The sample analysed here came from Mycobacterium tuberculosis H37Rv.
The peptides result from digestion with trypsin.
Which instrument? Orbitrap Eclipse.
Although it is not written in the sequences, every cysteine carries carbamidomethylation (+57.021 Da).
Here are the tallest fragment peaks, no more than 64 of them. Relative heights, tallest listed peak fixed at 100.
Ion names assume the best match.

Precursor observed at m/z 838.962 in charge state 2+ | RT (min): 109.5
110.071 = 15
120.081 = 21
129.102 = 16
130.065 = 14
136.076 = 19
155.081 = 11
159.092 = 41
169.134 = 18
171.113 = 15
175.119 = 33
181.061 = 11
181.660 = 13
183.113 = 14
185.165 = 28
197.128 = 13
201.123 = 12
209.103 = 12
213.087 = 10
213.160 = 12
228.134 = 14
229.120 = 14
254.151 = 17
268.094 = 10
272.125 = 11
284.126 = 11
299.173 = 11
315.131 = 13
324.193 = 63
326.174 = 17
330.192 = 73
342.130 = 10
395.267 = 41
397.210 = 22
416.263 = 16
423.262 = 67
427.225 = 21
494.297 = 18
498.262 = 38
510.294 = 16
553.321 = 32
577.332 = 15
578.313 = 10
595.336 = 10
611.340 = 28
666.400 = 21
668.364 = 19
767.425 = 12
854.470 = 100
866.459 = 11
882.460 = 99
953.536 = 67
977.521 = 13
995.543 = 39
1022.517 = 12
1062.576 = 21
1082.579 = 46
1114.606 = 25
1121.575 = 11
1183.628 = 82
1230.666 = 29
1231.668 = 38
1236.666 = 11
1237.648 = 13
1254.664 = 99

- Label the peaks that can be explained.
  - 175.119: y1 +R
- 416.263: y3 +QL
- 553.321: y4 +H
- 666.400: y5 +L
- 854.470: y7 +GM
- 953.536: y8 +V
- 1082.579: y9 +E
- 1183.628: y10 +T
- 1254.664: y11 +A
- 324.193: b3 +(pyro)-QVL
- 423.262: b4 +V
- 494.297: b5 +A
- 1236.666: y11-H2O
- 1237.648: y11-NH3
- 668.364: y12-H2O 2+
- 577.332: b6-H2O
- 578.313: b6-NH3
- 183.113: a2
- 395.267: a4
- 171.113: VA internal
- 185.165: VL-CO internal
- 201.123: EV-CO internal
- 213.160: VL internal
- 229.120: EV internal
- 110.071: immonium H

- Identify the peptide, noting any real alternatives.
  (pyro)-QVLVATEVGMLHQLR (prob. 99%)

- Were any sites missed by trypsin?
  No missed cleavages.

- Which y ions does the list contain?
  y1, y3, y4, y5, y7, y8, y9, y10 and y11.